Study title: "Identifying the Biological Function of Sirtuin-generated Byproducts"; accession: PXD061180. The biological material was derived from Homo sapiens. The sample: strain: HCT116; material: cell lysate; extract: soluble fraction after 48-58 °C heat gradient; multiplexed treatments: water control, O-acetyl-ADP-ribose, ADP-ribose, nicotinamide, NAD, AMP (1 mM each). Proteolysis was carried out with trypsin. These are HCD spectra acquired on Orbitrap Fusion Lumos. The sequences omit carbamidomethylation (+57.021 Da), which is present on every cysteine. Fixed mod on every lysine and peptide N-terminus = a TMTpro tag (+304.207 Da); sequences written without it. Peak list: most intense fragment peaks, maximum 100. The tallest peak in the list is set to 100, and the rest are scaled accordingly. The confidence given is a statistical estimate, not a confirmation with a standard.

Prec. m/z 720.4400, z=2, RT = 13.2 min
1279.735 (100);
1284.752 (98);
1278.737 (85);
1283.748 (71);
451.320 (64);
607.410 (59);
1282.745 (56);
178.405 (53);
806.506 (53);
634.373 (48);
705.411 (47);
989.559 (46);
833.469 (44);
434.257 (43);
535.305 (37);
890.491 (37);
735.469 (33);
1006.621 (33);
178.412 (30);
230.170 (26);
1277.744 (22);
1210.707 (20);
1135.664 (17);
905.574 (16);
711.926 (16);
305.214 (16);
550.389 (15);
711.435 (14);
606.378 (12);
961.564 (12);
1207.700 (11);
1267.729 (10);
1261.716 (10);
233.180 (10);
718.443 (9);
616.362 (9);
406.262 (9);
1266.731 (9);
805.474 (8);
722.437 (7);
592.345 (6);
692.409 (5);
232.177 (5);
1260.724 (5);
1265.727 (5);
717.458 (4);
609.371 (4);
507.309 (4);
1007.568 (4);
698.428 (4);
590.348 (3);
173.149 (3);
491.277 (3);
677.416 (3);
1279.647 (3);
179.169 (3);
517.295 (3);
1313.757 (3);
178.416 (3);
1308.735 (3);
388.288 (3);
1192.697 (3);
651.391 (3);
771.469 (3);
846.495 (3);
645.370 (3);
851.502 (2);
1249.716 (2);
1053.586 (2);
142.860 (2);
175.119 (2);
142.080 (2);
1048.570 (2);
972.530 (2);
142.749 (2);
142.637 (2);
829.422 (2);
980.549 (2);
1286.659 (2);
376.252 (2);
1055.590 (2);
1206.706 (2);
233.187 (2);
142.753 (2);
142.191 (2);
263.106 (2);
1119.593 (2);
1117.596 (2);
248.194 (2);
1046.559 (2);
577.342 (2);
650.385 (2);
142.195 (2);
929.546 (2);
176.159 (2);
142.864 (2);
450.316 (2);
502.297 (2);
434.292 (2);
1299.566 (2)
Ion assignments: 305.214 whole tag; 406.262 a1; 434.257 b1; 434.292 y1-NH3; 451.320 y1; 507.309 a2; 517.295 b2-H2O; 535.305 b2; 550.389 y2; 606.378 a3; 607.410 y3; 616.362 b3-H2O; 634.373 b3; 677.416 a4; 705.411 b4; 711.435 precursor-H2O(2+); 711.926 precursor-NH3(2+); 717.458 y4-H2O; 718.443 y4-NH3; 735.469 y4; 805.474 a5; 806.506 y5; 833.469 b5; 890.491 b6; 905.574 y6; 961.564 a7; 972.530 b7-NH3; 989.559 b7; 1006.621 y7
Candidate sequences:
* ETVAQGVK (firm, 99%)
Elemental formula: C51[13C]14H112N12[15N]4O19; Monoisotopic mass: 1438.8641 Da; Cleavages seen: 7 of 7; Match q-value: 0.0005; Source protein: Protein SAAL1 (SAAL1, Q96ER3); Protein positions: 414-421; Observed mass: 1438.865 Da; Residues the ladder does not order: none